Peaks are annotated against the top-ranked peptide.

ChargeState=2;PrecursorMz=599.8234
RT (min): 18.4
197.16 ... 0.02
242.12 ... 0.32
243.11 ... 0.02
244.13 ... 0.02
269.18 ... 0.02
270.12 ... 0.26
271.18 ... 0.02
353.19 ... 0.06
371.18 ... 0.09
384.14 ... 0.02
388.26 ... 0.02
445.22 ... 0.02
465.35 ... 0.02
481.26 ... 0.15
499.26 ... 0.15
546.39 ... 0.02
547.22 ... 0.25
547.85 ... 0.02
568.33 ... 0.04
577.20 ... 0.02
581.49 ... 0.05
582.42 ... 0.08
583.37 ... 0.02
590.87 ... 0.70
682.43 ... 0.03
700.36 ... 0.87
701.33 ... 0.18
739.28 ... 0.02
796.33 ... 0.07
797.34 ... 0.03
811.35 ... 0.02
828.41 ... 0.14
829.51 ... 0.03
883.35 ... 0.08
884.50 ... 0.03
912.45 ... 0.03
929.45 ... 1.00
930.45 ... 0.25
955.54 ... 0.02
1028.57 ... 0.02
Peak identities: [(244.13, "y2+ +PK"), (445.22, "y4+ +SN"), (700.36, "y7+ +PGT"), (828.41, "y8+ +Q"), (929.45, "y9+ +T"), (1028.57, "y10+ +V"), (270.12, "b2+ +(+57.02)-LV"), (371.18, "b3+ +T"), (499.26, "b4+ +Q"), (955.54, "b9+"), (682.43, "y7-H2O+"), (811.35, "y8-NH3+"), (912.45, "y9-NH3+"), (353.19, "b3-H2O+"), (481.26, "b4-H2O+"), (242.12, "a2+"), (568.33, "a5+"), (590.87, "parent-H2O++"), (701.33, "y7+ isotope"), (829.51, "y8+ isotope"), (930.45, "y9+ isotope")]
Possible sequences:
  (+57.02)-LVTQPGTSNPK - 80%
Measured neutral mass: 1197.632 Da

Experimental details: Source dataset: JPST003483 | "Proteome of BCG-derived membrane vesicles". The material is from Mycobacterium tuberculosis variant bovis BCG. Experimental condition: strain: BCG; material: membrane vesicles; extract: SDS-PAGE in-gel tryptic digest. Enzyme used for proteolysis: trypsin. Mass spectrometer used: LTQ Orbitrap Velos Pro. Fragment masses are of low resolution, good to about 0.5 m/z.